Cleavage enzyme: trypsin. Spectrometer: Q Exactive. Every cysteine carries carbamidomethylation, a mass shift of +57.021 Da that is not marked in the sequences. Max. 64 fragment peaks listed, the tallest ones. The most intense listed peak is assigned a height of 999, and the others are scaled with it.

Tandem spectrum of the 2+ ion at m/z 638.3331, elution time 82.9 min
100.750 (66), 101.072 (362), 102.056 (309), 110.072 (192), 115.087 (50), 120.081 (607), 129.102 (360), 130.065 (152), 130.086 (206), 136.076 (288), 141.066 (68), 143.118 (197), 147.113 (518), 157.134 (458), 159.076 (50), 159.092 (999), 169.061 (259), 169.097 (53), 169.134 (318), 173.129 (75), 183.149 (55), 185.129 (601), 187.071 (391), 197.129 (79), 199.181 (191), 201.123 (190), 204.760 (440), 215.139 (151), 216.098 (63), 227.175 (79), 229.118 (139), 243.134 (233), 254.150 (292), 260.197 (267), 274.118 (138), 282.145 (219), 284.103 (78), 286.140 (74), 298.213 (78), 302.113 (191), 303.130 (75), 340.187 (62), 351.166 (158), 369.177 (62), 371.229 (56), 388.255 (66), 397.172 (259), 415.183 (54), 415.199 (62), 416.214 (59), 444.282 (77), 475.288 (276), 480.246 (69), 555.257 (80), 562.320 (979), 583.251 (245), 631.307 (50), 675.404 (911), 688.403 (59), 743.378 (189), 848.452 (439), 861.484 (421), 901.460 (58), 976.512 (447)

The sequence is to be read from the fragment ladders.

The precursor, m/z 638.3331 with charge state 2+, has neutral mass 1274.652 Da.

y series, read from the C-terminus, starting from water plus a proton (19.018):
y1 147.113: +128.095 = K
y2 260.197: +113.084 = L/I
y3 388.255: +128.058 = Q
y4 475.288: +87.033 = S
y5 562.320: +87.032 = S
y6 675.404: +113.084 = L/I
y7 861.484: +186.080 = W
y8 976.512: +115.028 = D
Difference between MH+ and the last y ion: 299.15 = a gap, perhaps L/I + W

b ladder as read from the N-terminus, with a proton (1.007) as the base:
b? 187.071: +186.064 = a gap, perhaps W, or A + D, or E + G
b? 415.183: +228.112 = a gap, perhaps D + L/I, or E + V, or M + P

Given the precursor mass, the b ion at 187.071 and the y ion at 976.512 break bonds that are 113.08 apart: L/I

These singly charged ions give only part of the sequence: {186.064}LDWLSSQLK. Leu and Ile weigh the same, so both are written L.

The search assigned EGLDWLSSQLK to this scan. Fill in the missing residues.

EG accounts for the 186.064 gap (calc. 186.064).
Peptide mass: 1274.651 Da (calculated).

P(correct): 99%
Explained peaks: 101.072 Imm-Q, 102.056 a1, 129.102 y1-18, 130.086 y1-17, 147.113 y1, 159.076 a2, 159.092 Imm-W, 169.061 b2-18, 173.129 internal-LS-28, 187.071 b2, 201.123 internal-LS, 216.098 internal-SQ, 229.118 internal-LD, 260.197 y2, 274.118 internal-DW-28, 282.145 b3-18, 286.140 internal-GLD, 302.113 internal-DW, 303.130 internal-SSQ, 371.229 y3-17, 388.255 y3, 397.172 b4-18, 415.183 b4, 415.199 internal-LDW, 416.214 internal-LSSQ, 475.288 y4, 480.246 y8-17(2+), 562.320 y5, 583.251 b5-18, 675.404 y6, 861.484 y7, 976.512 y8